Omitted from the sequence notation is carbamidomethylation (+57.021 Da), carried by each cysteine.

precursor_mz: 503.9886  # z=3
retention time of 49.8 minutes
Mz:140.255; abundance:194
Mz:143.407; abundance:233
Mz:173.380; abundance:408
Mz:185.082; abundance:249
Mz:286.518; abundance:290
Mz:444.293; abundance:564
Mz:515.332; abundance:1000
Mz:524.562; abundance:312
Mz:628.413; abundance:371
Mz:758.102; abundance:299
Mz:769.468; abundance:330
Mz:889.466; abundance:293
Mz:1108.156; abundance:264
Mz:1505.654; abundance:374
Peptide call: LIFQPIGLLAAVVR
Certainty: fairly high, 90%
Mods: none
Precursor error: -0.2 ppm
Bond coverage: 4 of 13
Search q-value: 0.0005
Source protein: Uncharacterized protein (FEAC_02510, A0A0D8FY44)
Species: Ferrimicrobium acidiphilum
Order not fixed by the main ion series: L1-G7, A11-R14
Peaks accounted for:
y4: 444.293
y5: 515.332
y6: 628.413
b7: 769.468

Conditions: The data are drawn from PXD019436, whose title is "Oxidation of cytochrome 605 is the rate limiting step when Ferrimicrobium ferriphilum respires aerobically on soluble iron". Sample species: Ferrimicrobium acidiphilum DSM 19497. Conditions of this sample: strain: DSM 19497; material: cells. Protease used: trypsin. The spectra come from Orbitrap Fusion, and fragmentation was by HCD.